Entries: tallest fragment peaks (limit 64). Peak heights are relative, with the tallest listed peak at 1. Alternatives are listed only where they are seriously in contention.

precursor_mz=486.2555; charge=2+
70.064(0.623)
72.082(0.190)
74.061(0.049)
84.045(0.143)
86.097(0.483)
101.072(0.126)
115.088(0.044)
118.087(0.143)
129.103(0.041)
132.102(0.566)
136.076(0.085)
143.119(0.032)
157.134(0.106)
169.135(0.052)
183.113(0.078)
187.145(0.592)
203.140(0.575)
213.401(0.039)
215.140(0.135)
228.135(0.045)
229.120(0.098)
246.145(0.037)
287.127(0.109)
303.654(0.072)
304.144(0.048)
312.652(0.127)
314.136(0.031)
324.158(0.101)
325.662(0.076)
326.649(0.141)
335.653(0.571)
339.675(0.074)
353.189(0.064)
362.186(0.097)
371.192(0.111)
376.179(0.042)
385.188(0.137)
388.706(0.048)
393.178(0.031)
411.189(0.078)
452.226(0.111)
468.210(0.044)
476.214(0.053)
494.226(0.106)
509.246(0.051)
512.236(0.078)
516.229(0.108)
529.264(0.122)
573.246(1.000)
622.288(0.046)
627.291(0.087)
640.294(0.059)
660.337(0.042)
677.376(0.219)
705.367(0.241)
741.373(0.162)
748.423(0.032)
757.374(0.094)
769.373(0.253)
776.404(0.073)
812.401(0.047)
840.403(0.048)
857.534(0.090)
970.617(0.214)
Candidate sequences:
- RM(+15.99)PDGPVAL	0.99
Modified residues: oxidation on M2 | Explained intensity: 57% | Cleavages seen: 6 of 8 | Protein match: Cytoplasmic dynein 1 heavy chain 1 (DYNC1H1, Q14204) | Protein positions: 1025-1033
Fragment matches: y(1)+ at 132.102, y(2)+ at 203.140, b(2)+ at 304.144, b(4)+ at 516.229, b(5)+ at 573.246, b(5)++ at 287.127, b(6)++ at 335.653, b(7)+ at 769.373, b(7)++ at 385.188, b(8)+ at 840.403, b(4)-CH4SO+ at 452.226, b(5)-CH4SO+ at 509.246, b(6)-H2O++ at 326.649, b(7)-CH4SO+ at 705.367, b(7)-H2O++ at 376.179, b(8)-CH4SO+ at 776.404, a(7)+ at 741.373, Imm-P at 70.064, Imm-V at 72.082, Imm-L/I at 86.097

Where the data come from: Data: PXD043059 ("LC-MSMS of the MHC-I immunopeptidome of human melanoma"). The sample was obtained from Homo sapiens. Experimental condition: extract: MHC class I immunoprecipitated peptides. No enzymatic digestion preceded the measurement of these peptides. Instrument: orbitrap.